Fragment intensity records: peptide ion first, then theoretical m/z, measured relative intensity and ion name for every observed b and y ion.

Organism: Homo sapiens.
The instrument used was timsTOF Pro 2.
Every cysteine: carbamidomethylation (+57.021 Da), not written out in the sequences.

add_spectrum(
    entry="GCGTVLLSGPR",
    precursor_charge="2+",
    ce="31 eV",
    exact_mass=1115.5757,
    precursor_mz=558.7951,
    msms=[(329.193,27,"y3"),(376.129,13,"b4"),(416.225,27,"y4"),(475.197,11,"b5"),(529.309,20,"y5"),(588.281,16,"b6"),(642.393,100,"y6"),(741.462,70,"y7"),(788.397,7,"b8"),(842.509,11,"y8"),(899.531,86,"y9")]
)

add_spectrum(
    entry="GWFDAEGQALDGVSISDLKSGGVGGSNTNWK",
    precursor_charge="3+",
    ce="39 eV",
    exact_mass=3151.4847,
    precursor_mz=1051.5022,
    msms=[(244.108,69,"b2"),(391.176,33,"b3"),(506.203,18,"b4"),(548.283,22,"y4"),(577.241,42,"b5"),(582.276,21,"y12^2+"),(702.865,5,"y14^2+"),(706.283,51,"b6"),(749.358,23,"y6"),(763.305,28,"b7"),(803.895,41,"y16^2+"),(806.379,31,"y7"),(863.401,11,"y8"),(891.363,24,"b8"),(903.953,33,"y18^2+"),(962.400,20,"b9"),(981.998,33,"y20^2+"),(1039.511,41,"y21^2+"),(1075.484,12,"b10"),(1076.512,13,"y11"),(1096.019,95,"b22^2+"),(1096.053,60,"y22^2+"),(1131.572,39,"y23^2+"),(1163.544,26,"y12"),(1190.511,18,"b11"),(1195.601,100,"y24^2+"),(1202.574,44,"b25^2+"),(1224.112,78,"y25^2+"),(1247.533,24,"b12"),(1288.633,27,"y26^2+"),(1324.151,65,"y27^2+"),(1346.601,32,"b13"),(1381.665,27,"y28^2+"),(1455.199,36,"y29^2+")]
)

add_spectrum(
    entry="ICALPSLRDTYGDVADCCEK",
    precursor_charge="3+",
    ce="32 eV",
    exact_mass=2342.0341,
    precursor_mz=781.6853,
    msms=[(274.122,16,"b2"),(345.159,50,"b3"),(456.260,45,"b8^2+"),(458.243,51,"b4"),(596.217,35,"y4"),(782.281,36,"y6"),(874.420,31,"b16^2+"),(881.349,18,"y7"),(894.880,27,"y15^2+"),(943.406,100,"y16^2+"),(996.376,5,"y8"),(999.948,44,"y17^2+"),(1035.467,69,"y18^2+"),(1053.398,20,"y9"),(1115.482,38,"y19^2+")]
)

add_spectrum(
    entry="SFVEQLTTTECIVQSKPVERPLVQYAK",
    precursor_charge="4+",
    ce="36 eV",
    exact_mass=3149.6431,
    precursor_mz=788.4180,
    msms=[(218.150,25,"y2"),(235.108,51,"b2"),(334.176,55,"b3"),(463.219,98,"b4"),(487.793,59,"y8^2+"),(509.272,60,"y4"),(591.277,36,"b5"),(650.375,54,"y11^2+"),(704.361,22,"b6"),(714.422,39,"y12^2+"),(757.938,59,"y13^2+"),(818.477,52,"y7"),(821.967,69,"y14^2+"),(871.502,53,"y15^2+"),(1008.059,60,"y17^2+"),(1072.580,43,"y18^2+"),(1123.104,5,"y19^2+"),(1173.628,100,"y20^2+"),(1215.620,18,"b21^2+"),(1224.152,34,"y21^2+"),(1272.162,25,"b22^2+"),(1280.694,42,"y22^2+"),(1299.742,16,"y11")]
)

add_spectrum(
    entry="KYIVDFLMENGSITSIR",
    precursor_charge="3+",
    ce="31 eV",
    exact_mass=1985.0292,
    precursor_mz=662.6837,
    msms=[(375.235,42,"y3"),(405.250,28,"b3"),(440.252,34,"b7^2+"),(476.283,100,"y4"),(488.757,25,"y9^2+"),(504.318,19,"b4"),(505.773,30,"b8^2+"),(554.277,38,"y10^2+"),(570.294,45,"b9^2+"),(589.367,60,"y5"),(619.345,33,"b5"),(655.826,48,"b11^2+"),(676.399,46,"y6"),(733.420,38,"y7"),(766.413,97,"b6"),(847.463,60,"y8"),(879.497,67,"b7"),(976.506,43,"y9"),(1010.538,30,"b8"),(1107.546,28,"y10"),(1139.581,28,"b9"),(1310.645,22,"b11"),(1397.677,10,"b12")]
)

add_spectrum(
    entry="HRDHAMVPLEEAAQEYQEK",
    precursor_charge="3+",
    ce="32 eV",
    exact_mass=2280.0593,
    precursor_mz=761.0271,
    msms=[(309.149,49,"b5^2+"),(374.669,26,"b6^2+"),(404.214,10,"y3"),(424.203,70,"b7^2+"),(448.211,35,"y7^2+"),(472.730,9,"b8^2+"),(483.730,31,"y8^2+"),(529.272,36,"b9^2+"),(546.253,56,"b4"),(567.277,24,"y4"),(593.793,30,"b10^2+"),(612.773,48,"y10^2+"),(617.290,14,"b5"),(658.314,28,"b11^2+"),(693.833,40,"b12^2+"),(696.320,10,"y5"),(717.841,47,"y12^2+"),(729.351,16,"b13^2+"),(748.331,21,"b6"),(767.375,45,"y13^2+"),(793.381,22,"b14^2+"),(824.378,21,"y6"),(847.399,100,"b7"),(857.902,19,"b15^2+"),(868.414,16,"y15^2+"),(895.416,44,"y7"),(966.453,21,"y8"),(1003.463,17,"b17^2+"),(1057.536,11,"b9"),(1067.984,4,"b18^2+"),(1095.495,26,"y9"),(1224.538,14,"y10"),(1315.621,8,"b11"),(1337.622,9,"y11"),(1434.675,4,"y12")]
)

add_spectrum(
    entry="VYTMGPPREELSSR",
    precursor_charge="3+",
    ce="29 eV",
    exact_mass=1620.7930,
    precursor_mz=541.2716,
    msms=[(263.139,21,"b2"),(364.187,17,"b3"),(462.267,25,"y4"),(487.257,35,"y8^2+"),(535.783,31,"y9^2+"),(564.294,60,"y10^2+"),(591.310,26,"y5"),(629.814,38,"y11^2+"),(680.338,100,"y12^2+"),(680.832,69,"b12^2+"),(720.352,21,"y6"),(761.870,67,"y13^2+"),(1070.559,27,"y9"),(1160.541,12,"b10")]
)

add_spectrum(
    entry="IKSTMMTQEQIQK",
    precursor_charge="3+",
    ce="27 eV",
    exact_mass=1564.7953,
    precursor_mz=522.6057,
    msms=[(275.171,8,"y2"),(388.255,98,"y3"),(437.735,93,"y7^2+"),(503.255,18,"y8^2+"),(516.314,87,"y4"),(561.307,27,"b5"),(645.357,96,"y5"),(692.347,100,"b6"),(726.863,53,"y12^2+"),(773.415,73,"y6"),(793.395,33,"b7"),(874.463,66,"y7"),(1005.503,47,"y8"),(1050.496,29,"b9"),(1178.554,25,"b10")]
)

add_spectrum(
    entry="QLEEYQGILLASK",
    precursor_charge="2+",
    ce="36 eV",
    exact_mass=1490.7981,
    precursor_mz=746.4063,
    msms=[(242.150,43,"b2"),(305.182,70,"y3"),(371.193,74,"b3"),(418.266,92,"y4"),(500.235,44,"b4"),(531.350,37,"y5"),(644.434,30,"y6"),(663.298,54,"b5"),(701.456,100,"y7"),(791.357,34,"b6"),(829.514,34,"y8"),(848.378,31,"b7"),(992.578,69,"y9"),(1074.547,37,"b9"),(1121.620,50,"y10"),(1250.663,50,"y11"),(1363.747,16,"y12")]
)

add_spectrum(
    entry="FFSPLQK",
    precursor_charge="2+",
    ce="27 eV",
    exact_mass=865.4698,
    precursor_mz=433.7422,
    msms=[(275.171,35,"y2"),(382.176,25,"b3"),(388.255,17,"y3"),(485.308,100,"y4"),(572.340,61,"y5"),(719.409,49,"y6")]
)

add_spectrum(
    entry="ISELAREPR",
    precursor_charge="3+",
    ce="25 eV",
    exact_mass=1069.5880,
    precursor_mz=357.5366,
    msms=[(272.172,83,"y2"),(330.166,50,"b3"),(371.222,39,"y6^2+"),(401.214,45,"y3"),(435.743,54,"y7^2+"),(479.259,100,"y8^2+"),(514.287,18,"b5"),(557.315,22,"y4"),(628.353,19,"y5"),(741.437,9,"y6"),(870.479,22,"y7")]
)